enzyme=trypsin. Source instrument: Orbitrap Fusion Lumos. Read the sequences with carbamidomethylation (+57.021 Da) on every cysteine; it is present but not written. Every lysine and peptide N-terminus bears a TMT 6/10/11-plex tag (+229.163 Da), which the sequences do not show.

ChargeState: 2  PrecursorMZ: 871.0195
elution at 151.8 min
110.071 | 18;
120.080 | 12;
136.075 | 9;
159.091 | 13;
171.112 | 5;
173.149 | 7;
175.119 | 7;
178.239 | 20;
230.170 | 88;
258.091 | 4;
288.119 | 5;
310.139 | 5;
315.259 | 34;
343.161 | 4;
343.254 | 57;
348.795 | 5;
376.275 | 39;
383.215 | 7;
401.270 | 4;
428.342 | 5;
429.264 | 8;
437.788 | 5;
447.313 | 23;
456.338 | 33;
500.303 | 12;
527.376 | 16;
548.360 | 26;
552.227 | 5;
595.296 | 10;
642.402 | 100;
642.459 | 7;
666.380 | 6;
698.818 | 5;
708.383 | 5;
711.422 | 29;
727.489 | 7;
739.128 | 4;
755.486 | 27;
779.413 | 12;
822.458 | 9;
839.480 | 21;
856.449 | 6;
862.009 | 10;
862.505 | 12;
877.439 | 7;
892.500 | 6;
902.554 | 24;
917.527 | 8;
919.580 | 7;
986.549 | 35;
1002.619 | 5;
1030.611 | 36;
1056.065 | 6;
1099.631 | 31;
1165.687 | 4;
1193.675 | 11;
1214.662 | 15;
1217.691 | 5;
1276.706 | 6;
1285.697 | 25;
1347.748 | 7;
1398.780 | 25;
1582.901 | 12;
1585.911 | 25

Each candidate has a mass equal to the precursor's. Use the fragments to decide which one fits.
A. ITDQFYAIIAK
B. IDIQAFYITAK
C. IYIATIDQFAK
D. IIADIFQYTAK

D, which is IIADIFQYTAK. The b and y ions that match come to 4 for A, 7 for B, 4 for C and 18 for D.

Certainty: 0.99
Peak assignments: 376.275: y_1 | 447.313: y_2 | 548.360: y_3 | 711.422: y_4 | 839.480: y_5 | 986.549: y_6 | 1099.631: y_7 | 1214.662: y_8 | 1285.697: y_9 | 1398.780: y_10 | 343.254: b_1 | 456.338: b_2 | 527.376: b_3 | 642.402: b_4 | 755.486: b_5 | 902.554: b_6 | 1030.611: b_7 | 1193.675: b_8 | 822.458: y_5-NH3 | 1276.706: b_9-H2O | 1347.748: b_10-H2O | 315.259: a_1 | 428.342: a_2 | 727.489: a_5 | 1002.619: a_7 | 1165.687: a_8 | 862.009: prec-H2O++ | 862.505: prec-NH3++ | 120.080: immonium F | 136.075: immonium Y | 230.170: cleaved tag